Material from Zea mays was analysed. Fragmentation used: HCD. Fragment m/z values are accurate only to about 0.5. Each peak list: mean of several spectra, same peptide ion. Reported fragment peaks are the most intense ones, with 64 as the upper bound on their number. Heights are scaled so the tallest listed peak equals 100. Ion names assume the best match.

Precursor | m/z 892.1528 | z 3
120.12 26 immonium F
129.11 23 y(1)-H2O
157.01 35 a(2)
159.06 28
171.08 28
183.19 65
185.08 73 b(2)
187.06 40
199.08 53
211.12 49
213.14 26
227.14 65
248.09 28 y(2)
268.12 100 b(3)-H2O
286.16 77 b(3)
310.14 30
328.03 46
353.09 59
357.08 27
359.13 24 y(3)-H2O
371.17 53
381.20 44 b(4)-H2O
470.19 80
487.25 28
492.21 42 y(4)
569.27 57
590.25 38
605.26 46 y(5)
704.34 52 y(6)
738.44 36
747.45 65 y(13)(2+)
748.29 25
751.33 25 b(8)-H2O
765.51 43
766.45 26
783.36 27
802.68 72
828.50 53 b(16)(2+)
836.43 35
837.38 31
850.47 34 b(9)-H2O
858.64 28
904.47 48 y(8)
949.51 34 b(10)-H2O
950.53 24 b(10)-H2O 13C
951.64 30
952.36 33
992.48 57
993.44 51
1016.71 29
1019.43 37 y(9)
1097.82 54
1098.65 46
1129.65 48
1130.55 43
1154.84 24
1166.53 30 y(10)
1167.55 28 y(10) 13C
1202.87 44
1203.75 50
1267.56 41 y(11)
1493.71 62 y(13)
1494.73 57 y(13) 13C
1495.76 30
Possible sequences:
* LATIPSSVVVLTPETFDSIVLDETK: 90%
Share of listed intensity explained: 40%; Bonds covered: 11 of 24